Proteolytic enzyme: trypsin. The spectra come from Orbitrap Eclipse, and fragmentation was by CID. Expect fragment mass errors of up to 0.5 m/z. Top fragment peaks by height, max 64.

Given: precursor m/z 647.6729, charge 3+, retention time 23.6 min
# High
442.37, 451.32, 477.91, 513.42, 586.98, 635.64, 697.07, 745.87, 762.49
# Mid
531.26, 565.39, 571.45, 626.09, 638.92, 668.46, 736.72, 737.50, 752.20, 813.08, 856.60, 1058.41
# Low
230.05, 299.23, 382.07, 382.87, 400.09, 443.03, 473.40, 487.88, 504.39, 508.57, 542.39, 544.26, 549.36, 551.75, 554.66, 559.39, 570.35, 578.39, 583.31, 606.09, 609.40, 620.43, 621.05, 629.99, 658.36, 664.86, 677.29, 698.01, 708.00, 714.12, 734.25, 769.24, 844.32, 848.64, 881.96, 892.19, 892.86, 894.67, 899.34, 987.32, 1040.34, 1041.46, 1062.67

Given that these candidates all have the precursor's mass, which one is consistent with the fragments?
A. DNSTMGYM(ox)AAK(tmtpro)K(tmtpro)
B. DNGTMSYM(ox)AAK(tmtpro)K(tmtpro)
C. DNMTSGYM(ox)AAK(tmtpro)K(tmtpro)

DNSTMGYM(ox)AAK(tmtpro)K(tmtpro), choice A.

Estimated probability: 99%
Identified fragments: 697.07 -> y_7++, 477.91 -> y_3++, 586.98 -> y_5++, 451.32 -> y_1+, 442.37 -> y_2++, 762.49 -> y_8++, 513.42 -> y_4++, 745.87 -> b_11++, 571.45 -> y_10+++, 668.46 -> y_6++, 531.26 -> b_5-H2O+, 813.08 -> y_9++, 856.60 -> y_10++, 1058.41 -> b_10+, 736.72 -> b_11-H2O++, 549.36 -> b_5+, 542.39 -> y_9+++, 230.05 -> b_2+, 987.32 -> b_9+, 606.09 -> b_6+, 769.24 -> b_7+, 400.09 -> b_4-H2O+